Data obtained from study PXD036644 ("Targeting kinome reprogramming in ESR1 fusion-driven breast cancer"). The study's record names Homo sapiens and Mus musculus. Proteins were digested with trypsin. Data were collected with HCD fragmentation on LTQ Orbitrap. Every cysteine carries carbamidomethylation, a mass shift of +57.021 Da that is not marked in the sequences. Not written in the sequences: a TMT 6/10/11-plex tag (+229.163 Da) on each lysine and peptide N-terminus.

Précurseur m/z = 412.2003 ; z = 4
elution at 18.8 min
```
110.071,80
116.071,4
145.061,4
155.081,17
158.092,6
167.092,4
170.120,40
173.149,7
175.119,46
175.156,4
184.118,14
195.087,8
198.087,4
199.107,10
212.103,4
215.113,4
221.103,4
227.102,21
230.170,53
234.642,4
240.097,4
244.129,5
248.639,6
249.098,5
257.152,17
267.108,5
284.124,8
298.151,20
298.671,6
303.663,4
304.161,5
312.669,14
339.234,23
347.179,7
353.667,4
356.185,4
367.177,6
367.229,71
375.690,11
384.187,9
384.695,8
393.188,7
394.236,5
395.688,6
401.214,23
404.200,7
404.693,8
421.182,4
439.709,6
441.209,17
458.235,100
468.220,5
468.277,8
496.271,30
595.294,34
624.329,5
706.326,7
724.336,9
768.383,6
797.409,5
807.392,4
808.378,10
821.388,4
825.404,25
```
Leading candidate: HEQSGGPEHGPER (firm, 99%)
Elemental formula: C65[13C]4H105N22[15N]O24
Monoisotopic mass: 1644.7807 Da
Error: -5.2 ppm
Share of listed intensity explained: 86%
Bonds covered: 12 of 12
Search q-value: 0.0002
From protein: pre-mRNA 3' end processing protein WDR33 (WDR33, Q9C0J8)
Residues: 975-987
Protein's organism: Homo sapiens
Precursor neutral mass: 1644.772 Da
Order not fixed by the main ion series: none
Fragment assignments: y4 = 458.235, imm. H = 110.071, b1 = 367.229, intact tag = 230.170, y1 = 175.119, y5 = 595.294, b2 = 496.271, b6 = 825.404, a1 = 339.234, y3 = 401.214, int PE = 227.102, y5++ = 298.151, y4-NH3 = 441.209, int GP = 155.081, b1++ = 184.118, b3++ = 312.669, b5-H2O++ = 375.690, int PE-CO = 199.107, b6-NH3 = 808.378, y6 = 724.336, y3-NH3 = 384.187, int GPE = 284.124, b6-NH3++ = 404.693, int HG = 195.087, b5++ = 384.695, a2 = 468.277, b4-H2O++ = 347.179, b6-H2O++ = 404.200, y6-H2O = 706.326, b2++ = 248.639, y1-NH3 = 158.092, y8++ = 439.709, b5 = 768.383, b3 = 624.329, a6 = 797.409, y2 = 304.161, y9++ = 468.220, int EH-H2O = 249.098, int EH = 267.108, b6-H2O = 807.392, b3-H2O++ = 303.663, y7 = 821.388, int GGP = 212.103, int GPEH = 421.182, b4++ = 356.185, int HG-CO = 167.092, y6-H2O++ = 353.667, int SG = 145.061